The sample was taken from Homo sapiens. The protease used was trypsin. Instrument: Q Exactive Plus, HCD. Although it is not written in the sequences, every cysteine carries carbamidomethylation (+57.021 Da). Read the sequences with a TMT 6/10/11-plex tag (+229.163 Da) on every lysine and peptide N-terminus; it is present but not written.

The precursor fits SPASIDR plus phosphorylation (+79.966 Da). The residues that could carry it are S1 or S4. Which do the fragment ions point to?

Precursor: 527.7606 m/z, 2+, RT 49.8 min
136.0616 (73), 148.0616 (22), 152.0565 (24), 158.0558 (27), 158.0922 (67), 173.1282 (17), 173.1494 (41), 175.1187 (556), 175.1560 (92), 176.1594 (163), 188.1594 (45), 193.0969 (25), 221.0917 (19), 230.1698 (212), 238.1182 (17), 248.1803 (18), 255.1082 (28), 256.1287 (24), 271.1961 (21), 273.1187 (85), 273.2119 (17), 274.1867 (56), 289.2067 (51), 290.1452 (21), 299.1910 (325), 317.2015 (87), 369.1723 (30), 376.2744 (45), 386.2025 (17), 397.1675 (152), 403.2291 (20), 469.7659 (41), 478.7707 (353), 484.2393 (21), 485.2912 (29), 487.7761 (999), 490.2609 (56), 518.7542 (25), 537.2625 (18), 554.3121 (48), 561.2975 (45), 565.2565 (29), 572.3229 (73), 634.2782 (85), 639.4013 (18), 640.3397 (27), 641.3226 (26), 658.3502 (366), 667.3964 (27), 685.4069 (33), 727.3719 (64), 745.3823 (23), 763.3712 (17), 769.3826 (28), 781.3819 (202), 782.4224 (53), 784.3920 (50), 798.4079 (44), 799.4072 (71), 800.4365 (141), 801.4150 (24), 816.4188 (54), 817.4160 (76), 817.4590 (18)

Placement on S1 fits b1 at 397.1675, y4 at 490.2609 and y6 at 658.3502; placement on S4 does not. The site is S1, that is, S(ph)PASIDR.

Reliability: confident
Marked peaks:
- y1, 175.1187
- y2, 290.1452
- y3, 403.2291
- y4, 490.2609
- y5, 561.2975
- y6, 658.3502
- b1, 397.1675
- b3, 565.2565
- y1-NH3, 158.0922
- y2-NH3, 273.1187
- y3-NH3, 386.2025
- y6-H2O, 640.3397
- y6-NH3, 641.3226
- b4-H3PO4, 554.3121
- b4-H2O, 634.2782
- b5-H3PO4, 667.3964
- b6-H3PO4, 782.4224
- a1, 369.1723
- a3, 537.2625
- precursor-H3PO4^2, 478.7707
- precursor-H2O^2, 518.7542
- internal PAS-H2O, 238.1182
- internal PAS, 256.1287
- internal PASID, 484.2393
- whole tag, 230.1698